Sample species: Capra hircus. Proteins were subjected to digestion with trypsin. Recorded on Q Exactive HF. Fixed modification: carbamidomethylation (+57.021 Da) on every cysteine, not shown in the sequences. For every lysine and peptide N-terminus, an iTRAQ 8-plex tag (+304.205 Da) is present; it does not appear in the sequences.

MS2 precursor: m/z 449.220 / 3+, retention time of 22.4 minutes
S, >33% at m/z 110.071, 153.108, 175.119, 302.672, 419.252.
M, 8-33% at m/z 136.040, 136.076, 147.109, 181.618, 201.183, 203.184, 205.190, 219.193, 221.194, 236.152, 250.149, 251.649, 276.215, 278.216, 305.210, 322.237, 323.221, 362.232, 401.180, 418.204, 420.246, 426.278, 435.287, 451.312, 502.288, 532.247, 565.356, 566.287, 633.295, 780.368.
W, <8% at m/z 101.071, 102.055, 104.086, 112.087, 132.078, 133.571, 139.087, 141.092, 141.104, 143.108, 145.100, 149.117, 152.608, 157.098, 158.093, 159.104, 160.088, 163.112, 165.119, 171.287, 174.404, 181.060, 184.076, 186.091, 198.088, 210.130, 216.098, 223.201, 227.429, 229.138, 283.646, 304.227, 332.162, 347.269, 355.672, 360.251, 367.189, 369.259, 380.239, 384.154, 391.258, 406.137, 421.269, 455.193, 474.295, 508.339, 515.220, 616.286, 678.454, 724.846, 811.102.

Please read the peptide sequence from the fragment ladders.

The precursor at m/z 449.220 with charge 3+ has a neutral mass of 1344.638 Da.

Take water plus a proton (19.018) as the start and read the y series from the C-terminus:
y1 175.119: +156.101 = R
y3 418.204: +243.085 = a gap (could be D + Q, or E + N, or G + W, in either order)
y4 532.247: +114.043 = N
y5 633.295: +101.048 = T
y6 780.368: +147.073 = F
Interval from the last y ion to the full peptide (MH+): 565.28 = a gap (could be C(+57.02) + T, or M(+15.99) + N, after taking off the terminal +304.21, in either order)

The b series goes from the N-terminus, and its starting value is a proton (1.007):
b1 419.252: +418.245 = N with the terminal +304.21
b2 566.287: +147.035 = M(+15.99)

What the steps support is NM[+15.9949]FTN<243.085>R; they leave the rest open.

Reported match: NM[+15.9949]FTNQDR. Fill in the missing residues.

243.085: QD, 243.086 by calculation
Calculated mass 1344.640 Da; observed 1344.638 Da.

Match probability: 0.99
Peak labels:
mz,ion
175.119,y1
418.204,y3
532.247,y4
633.295,y5
780.368,y6
419.252,b1
566.287,b2
158.093,y1-NH3
401.180,y3-NH3
515.220,y4-NH3
455.193,y7-H2O^2
502.288,b2-CH4SO
391.258,a1
101.071,imm(Q)
112.087,imm(R-NH3)
305.210,cleaved tag